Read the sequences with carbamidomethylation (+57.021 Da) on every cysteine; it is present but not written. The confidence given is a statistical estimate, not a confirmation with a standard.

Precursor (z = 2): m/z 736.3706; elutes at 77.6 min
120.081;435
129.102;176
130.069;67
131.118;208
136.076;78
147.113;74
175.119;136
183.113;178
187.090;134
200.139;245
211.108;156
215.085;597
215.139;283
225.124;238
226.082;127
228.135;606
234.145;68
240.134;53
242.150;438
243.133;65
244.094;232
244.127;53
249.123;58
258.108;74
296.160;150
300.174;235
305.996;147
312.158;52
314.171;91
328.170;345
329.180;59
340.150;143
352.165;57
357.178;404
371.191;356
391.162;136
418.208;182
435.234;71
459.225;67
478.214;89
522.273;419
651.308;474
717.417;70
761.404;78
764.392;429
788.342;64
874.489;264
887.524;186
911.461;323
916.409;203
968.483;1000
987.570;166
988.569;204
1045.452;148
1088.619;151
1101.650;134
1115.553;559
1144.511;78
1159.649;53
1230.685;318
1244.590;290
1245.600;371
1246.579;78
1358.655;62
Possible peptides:
* INEFGFIESPYR - 90%
PTMs: none
Mass error: +8.4 ppm
Bond coverage: 9 of 11
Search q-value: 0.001
Protein: DNA-directed RNA polymerase subunit beta (rpoB, Q18CF1)
Protein positions: 557-568
Neutral mass: 1470.727 Da
Fragment matches: 120.081 imm. F; 136.076 imm. Y; 175.119 y1; 200.139 a2; 211.108 b2-NH3; 215.139 internal-IE-CO; 225.124 internal-IE-H2O; 226.082 internal-NE-H2O; 228.135 b2; 243.133 internal-IE; 244.094 internal-NE; 329.180 a3; 340.150 b3-NH3; 352.165 internal-FGF; 357.178 b3; 391.162 internal-NEF; 418.208 y3-NH3; 435.234 y3; 522.273 y4; 651.308 y5; 764.392 y6; 911.461 y7; 968.483 y8; 1115.553 y9; 1244.590 y10; 1245.600 y10 iso1

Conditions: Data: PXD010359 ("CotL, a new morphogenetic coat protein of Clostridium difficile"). Origin (species): Clostridioides difficile 630. Sample conditions: strain: 630; material: spores; extract: total spore proteins, urea 8 M. Enzymatic digestion was performed using trypsin. Instrument: Q Exactive HF; fragmentation: HCD.